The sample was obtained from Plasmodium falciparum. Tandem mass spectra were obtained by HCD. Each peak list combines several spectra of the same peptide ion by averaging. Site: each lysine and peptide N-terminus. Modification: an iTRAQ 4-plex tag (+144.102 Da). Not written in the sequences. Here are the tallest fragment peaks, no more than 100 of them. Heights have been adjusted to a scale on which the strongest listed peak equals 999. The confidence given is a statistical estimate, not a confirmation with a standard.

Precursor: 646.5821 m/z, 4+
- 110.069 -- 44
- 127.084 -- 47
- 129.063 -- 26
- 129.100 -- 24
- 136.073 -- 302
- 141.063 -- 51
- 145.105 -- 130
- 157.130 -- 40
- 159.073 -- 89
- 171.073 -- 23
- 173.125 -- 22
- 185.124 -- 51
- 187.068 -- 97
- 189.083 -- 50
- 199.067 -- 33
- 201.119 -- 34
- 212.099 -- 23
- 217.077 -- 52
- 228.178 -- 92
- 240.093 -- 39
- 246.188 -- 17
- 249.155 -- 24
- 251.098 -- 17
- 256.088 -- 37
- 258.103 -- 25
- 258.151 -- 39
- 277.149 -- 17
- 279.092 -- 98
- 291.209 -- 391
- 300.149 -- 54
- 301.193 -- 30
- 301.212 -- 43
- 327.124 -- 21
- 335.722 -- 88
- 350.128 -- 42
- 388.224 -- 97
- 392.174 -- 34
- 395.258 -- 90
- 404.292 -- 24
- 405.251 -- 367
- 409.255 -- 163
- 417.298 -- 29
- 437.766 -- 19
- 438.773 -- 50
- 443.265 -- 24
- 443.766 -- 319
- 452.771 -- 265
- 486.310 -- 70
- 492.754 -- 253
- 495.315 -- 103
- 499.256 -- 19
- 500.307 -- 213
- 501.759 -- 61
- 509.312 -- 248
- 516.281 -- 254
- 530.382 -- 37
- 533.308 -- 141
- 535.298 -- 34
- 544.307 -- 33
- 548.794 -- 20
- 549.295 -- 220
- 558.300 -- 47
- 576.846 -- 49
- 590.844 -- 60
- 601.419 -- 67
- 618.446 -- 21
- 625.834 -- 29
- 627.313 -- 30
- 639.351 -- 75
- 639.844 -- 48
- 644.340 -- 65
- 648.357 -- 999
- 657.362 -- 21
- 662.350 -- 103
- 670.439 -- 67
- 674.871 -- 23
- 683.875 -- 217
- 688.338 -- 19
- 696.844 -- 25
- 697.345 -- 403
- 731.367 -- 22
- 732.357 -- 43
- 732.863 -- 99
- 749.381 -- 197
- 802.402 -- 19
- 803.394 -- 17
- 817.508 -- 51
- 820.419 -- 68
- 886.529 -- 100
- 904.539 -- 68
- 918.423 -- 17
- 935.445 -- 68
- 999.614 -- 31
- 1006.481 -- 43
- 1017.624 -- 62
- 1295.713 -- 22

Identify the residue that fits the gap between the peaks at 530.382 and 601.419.
The residue matching the gap of 71.037 is alanine (A), residue mass 71.037.

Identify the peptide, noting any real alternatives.
KLAS[Phospho]FSLYDALADASEQNK (confidence 99%)

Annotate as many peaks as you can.
136.073 imm. Y | 141.063 internal AS-H2O | 145.105 whole tag | 157.130 internal LA-CO | 159.073 internal AS | 173.125 internal SL-CO | 185.124 internal LA | 187.068 internal DA | 189.083 internal SE-CO | 199.067 internal SE-H2O | 201.119 internal SL | 217.077 internal SE | 240.093 internal EQ-H2O | 249.155 internal LY-CO | 251.098 internal YD-CO | 258.103 internal EQ | 277.149 internal LY | 279.092 internal YD | 291.209 y1 | 300.149 internal DAL | 301.212 b3++ | 335.722 b4-H3PO4++ | 350.128 internal YDA | 388.224 y2-NH3 | 392.174 internal LYD | 405.251 y2 | 409.255 b5-H3PO4++ | 417.298 b1 | 452.771 b6-H3PO4++ | 492.754 b6-H2O++ | 501.759 b6++ | 509.312 b7-H3PO4++ | 516.281 y3-NH3 | 530.382 b2 | 533.308 y3 | 549.295 b7-H2O++ | 558.300 b7++ | 590.844 b8-H3PO4++ | 601.419 b3 | 644.340 y4-H2O | 648.357 b9-H3PO4++ | 662.350 y4 | 670.439 b4-H3PO4 | 683.875 b10-H3PO4++ | 688.338 b9-H2O++ | 697.345 b9++ | 731.367 y5-H2O | 732.357 y5-NH3 | 732.863 b10++ | 749.381 y5 | 802.402 y6-H2O | 803.394 y6-NH3 | 817.508 b5-H3PO4 | 820.419 y6 | 904.539 b6-H3PO4 | 918.423 y7-NH3 | 935.445 y7 | 1006.481 y8 | 1017.624 b7-H3PO4 | 1295.713 b9-H3PO4

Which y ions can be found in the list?
y1, y2, y3, y4, y5, y6, y7 and y8.

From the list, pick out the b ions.
b1, b2, b3, b6, b7, b9 and b10.

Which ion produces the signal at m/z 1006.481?
That's y8 at m/z 1006.481, in other words the last 8 residues (ADASEQNK), charge 1+.